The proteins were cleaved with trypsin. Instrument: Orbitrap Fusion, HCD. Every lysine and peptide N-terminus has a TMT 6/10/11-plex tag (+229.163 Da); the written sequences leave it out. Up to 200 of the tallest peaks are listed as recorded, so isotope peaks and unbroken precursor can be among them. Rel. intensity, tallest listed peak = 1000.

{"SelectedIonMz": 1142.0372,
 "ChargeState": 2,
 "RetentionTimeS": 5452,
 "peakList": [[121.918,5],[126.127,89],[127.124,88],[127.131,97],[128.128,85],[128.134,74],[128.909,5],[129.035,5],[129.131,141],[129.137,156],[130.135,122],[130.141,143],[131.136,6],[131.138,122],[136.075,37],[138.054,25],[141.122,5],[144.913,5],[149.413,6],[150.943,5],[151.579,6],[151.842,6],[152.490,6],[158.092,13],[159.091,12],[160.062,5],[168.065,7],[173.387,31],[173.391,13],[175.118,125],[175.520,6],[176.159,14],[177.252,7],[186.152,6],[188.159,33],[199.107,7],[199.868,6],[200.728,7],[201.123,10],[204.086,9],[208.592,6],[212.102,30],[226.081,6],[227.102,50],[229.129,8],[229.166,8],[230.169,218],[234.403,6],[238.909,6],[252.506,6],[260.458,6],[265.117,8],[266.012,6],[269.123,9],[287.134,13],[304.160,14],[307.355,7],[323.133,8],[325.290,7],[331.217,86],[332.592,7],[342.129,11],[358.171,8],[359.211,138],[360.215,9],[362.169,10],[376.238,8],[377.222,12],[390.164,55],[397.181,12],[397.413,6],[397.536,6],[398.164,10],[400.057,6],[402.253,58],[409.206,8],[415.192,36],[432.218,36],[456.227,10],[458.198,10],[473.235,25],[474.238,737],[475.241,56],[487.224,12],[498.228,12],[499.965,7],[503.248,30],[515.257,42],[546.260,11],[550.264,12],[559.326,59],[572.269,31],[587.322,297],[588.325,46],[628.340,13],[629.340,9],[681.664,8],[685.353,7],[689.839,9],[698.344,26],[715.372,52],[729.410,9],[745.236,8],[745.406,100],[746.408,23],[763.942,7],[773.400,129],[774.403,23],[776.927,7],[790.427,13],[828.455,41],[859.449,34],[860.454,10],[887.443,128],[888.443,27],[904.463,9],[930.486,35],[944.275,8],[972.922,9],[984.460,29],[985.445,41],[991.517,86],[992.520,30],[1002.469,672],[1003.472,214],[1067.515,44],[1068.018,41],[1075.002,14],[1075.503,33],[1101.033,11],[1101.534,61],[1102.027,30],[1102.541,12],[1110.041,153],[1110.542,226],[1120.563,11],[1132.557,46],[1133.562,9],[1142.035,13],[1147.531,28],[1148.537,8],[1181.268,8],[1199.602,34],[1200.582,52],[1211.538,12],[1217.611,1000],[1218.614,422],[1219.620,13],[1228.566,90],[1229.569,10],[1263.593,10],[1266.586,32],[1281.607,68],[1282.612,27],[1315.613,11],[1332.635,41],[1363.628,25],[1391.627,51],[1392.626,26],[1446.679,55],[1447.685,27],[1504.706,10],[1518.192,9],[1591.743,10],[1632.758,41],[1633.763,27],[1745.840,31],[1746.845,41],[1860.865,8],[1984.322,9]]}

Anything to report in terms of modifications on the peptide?
Yes. On the peptide: oxidation on M13.

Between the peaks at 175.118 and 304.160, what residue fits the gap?
Observed difference: 129.042. Matching residue: glutamate (E). Residue mass: 129.043.

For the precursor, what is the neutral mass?
That works out to 2282.060 Da: (m/z − 1.00728) × 2.

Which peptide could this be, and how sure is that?
#1 EDLWNDPEYLSLM[Oxidation]QER (confidence 99%)

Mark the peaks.
175.118 = y1 | 304.160 = y2 | 432.218 = y3 | 1281.607 = y10 | 359.211 = b1 | 474.238 = b2 | 587.322 = b3 | 773.400 = b4 | 887.443 = b5 | 1002.469 = b6 | 1228.566 = b8 | 1391.627 = b9 | 1504.706 = b10 | 1591.743 = b11 | 158.092 = y1-NH3 | 287.134 = y2-NH3 | 415.192 = y3-NH3 | 515.257 = y4-CH4SO | 628.340 = y5-CH4SO | 715.372 = y6-CH4SO | 828.455 = y7-CH4SO | 991.517 = y8-CH4SO | 1120.563 = y9-CH4SO | 1217.611 = y10-CH4SO | 1263.593 = y10-H2O | 1332.635 = y11-CH4SO | 1446.679 = y12-CH4SO | 1632.758 = y13-CH4SO | 1745.840 = y14-CH4SO | 1860.865 = y15-CH4SO | 456.227 = b2-H2O | 984.460 = b6-H2O | 985.445 = b6-NH3 | 1211.538 = b8-NH3 | 331.217 = a1 | 559.326 = a3 | 745.406 = a4 | 859.449 = a5 | 1363.628 = a9 | 1110.041 = precursor-CH4SO 2+ | 1142.035 = precursor 2+ | 199.107 = internal PE-CO | 201.123 = internal LS | 227.102 = internal PE | 342.129 = internal DPE | 390.164 = internal PEY | 503.248 = internal PEYL | 136.075 = imm. Y | 159.091 = imm. W | 230.169 = intact tag | 126.127 = reporter ion | 127.124 = reporter ion | 127.131 = reporter ion | 128.128 = reporter ion | 128.134 = reporter ion | 129.131 = reporter ion | 129.137 = reporter ion | 130.135 = reporter ion | 130.141 = reporter ion | 131.136 = reporter ion | 131.138 = reporter ion | 360.215 = b1 iso1 | 475.241 = b2 iso1 | 588.325 = b3 iso1 | 629.340 = y5-CH4SO iso1 | 746.408 = a4 iso1 | 774.403 = b4 iso1 | 860.454 = a5 iso1 | 888.443 = b5 iso1 | 992.520 = y8-CH4SO iso1 | 1003.472 = b6 iso1 | 1110.542 = precursor-CH4SO 2+ iso1 | 1218.614 = y10-CH4SO iso1 | 1219.620 = y10-CH4SO iso2 | 1229.569 = b8 iso1 | 1282.612 = y10 iso1 | 1392.626 = b9 iso1 | 1447.685 = y12-CH4SO iso1 | 1633.763 = y13-CH4SO iso1 | 1746.845 = y14-CH4SO iso1

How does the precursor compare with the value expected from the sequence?
Expected m/z 1142.0437; deviation -5.7 ppm.

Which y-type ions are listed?
y1, y2, y3 and y10.